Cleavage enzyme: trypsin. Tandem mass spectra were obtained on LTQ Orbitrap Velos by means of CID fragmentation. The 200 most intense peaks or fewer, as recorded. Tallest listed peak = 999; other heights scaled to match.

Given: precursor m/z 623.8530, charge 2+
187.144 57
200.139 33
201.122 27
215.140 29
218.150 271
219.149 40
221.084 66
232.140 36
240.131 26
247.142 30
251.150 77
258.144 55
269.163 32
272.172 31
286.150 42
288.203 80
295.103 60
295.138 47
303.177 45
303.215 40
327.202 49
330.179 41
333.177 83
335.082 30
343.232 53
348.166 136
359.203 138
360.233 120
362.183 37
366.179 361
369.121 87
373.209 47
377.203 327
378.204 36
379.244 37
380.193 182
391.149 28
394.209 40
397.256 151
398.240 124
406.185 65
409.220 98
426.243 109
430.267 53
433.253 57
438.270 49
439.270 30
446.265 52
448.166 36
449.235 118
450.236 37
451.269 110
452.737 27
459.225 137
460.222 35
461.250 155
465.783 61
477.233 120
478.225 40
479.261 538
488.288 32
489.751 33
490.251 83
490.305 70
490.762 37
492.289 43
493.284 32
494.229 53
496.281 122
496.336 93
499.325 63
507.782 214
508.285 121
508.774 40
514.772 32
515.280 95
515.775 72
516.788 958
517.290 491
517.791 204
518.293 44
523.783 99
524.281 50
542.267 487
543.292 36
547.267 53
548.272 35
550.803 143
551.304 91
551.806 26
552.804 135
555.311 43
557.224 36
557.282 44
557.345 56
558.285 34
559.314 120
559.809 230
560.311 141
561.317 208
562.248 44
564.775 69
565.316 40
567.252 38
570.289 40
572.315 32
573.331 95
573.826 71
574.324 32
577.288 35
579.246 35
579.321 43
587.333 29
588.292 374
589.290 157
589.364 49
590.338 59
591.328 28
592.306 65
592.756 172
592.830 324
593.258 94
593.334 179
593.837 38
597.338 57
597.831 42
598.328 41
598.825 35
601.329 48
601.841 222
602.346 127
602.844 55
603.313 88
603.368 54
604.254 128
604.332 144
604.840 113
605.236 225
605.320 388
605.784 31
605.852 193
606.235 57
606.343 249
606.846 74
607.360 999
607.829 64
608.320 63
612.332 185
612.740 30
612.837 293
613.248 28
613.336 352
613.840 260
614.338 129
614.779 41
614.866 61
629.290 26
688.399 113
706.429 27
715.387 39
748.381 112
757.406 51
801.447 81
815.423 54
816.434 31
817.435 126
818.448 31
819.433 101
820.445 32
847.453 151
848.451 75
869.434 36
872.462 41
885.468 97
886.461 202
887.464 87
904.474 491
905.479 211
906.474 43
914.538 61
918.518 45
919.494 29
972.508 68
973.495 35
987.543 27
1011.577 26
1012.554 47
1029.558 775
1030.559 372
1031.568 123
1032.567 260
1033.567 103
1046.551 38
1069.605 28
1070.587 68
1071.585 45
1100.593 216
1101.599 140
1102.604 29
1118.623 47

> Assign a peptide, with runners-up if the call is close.
TLKSENKIDAK
How sure: 0.99

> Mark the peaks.
  187.144 a2
  200.139 y2-H2O
  201.122 y2-NH3
  215.140 b2
  218.150 y2
  333.177 y3
  343.232 b3
  409.220 y7 2+
  430.267 b4
  446.265 y4
  452.737 y8 2+
  507.782 y9-H2O 2+
  508.285 y9-H2O 2+ isotope
  515.280 b9 2+
  516.788 y9 2+
  517.290 y9 2+ isotope
  517.791 y9 2+ 2nd isotope
  518.293 y9 2+ 3rd isotope
  550.803 b10 2+
  551.304 b10 2+ isotope
  551.806 b10 2+ 2nd isotope
  559.314 b5
  573.331 y10 2+
  688.399 y6
  801.447 b7
  817.435 y7
  886.461 y8-H2O
  887.464 y8-H2O isotope
  904.474 y8
  905.479 y8 isotope
  906.474 y8 2nd isotope
  914.538 b8
  1029.558 b9
  1030.559 b9 isotope
  1031.568 b9 2nd isotope
  1032.567 y9
  1033.567 y9 isotope
  1100.593 b10
  1101.599 b10 isotope
  1102.604 b10 2nd isotope

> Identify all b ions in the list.
b2, b3, b4, b5, b7, b8, b9 and b10.